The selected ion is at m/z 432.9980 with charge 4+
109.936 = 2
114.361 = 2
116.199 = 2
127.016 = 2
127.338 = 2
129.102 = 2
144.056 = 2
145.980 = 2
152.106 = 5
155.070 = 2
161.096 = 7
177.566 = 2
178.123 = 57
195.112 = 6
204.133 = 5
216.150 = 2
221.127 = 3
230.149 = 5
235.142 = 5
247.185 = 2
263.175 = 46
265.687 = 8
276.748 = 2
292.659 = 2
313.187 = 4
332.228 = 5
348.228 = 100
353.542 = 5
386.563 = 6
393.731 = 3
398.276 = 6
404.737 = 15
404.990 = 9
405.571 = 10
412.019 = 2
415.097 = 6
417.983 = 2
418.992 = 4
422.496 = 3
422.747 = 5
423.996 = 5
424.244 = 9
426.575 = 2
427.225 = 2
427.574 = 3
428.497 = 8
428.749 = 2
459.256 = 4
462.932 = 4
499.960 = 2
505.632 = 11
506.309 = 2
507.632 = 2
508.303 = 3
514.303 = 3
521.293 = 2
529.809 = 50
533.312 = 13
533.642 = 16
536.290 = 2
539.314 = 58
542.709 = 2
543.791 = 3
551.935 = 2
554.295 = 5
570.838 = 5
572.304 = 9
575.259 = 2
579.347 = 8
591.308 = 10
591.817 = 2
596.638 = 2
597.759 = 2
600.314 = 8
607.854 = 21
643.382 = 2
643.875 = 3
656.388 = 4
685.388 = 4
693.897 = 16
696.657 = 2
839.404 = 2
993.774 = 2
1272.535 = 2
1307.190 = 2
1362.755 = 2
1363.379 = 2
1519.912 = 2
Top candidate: [Acetyl]-ATKTAGVGRWEVVKKG (99%)
Formula: C77H129N23O22
Calculated monoisotopic mass: 1727.9683 Da
Error: -3.1 ppm
Share of listed intensity explained: 41%
Bond coverage: 10 of 15
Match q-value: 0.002
Neutral mass: 1727.963 Da
Order not shown by the fragments: T4-A5, G8-E11, K15-G16
What each peak is:
mz,ion
204.133,y2
216.150,y4²⁺
265.687,y5²⁺
332.228,y3
353.542,y9³⁺
386.563,y10³⁺
404.737,y15⁴⁺
404.990,y15⁴⁺ iso1
405.571,y11³⁺
428.497,p-H2O⁴⁺
428.749,p-H2O⁴⁺ iso1
462.932,y13³⁺
505.632,y14³⁺
521.293,y9-NH3²⁺
529.809,y9²⁺
539.314,y15³⁺
554.295,b6-H2O
572.304,b6
579.347,y10²⁺
591.308,b11-H2O²⁺
600.314,b11²⁺
607.854,y11²⁺
685.388,y13-NH3²⁺
693.897,y13²⁺

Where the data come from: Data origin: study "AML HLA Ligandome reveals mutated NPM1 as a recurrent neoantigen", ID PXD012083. This one is from Homo sapiens. Conditions of this sample: material: peripheral blood mononuclear cells; clinical group: acute myeloid leukemia; extract: HLA-bound peptides (immunoprecipitation). Proteolytic digestion was not part of the sample preparation. The spectra were recorded with CID fragmentation.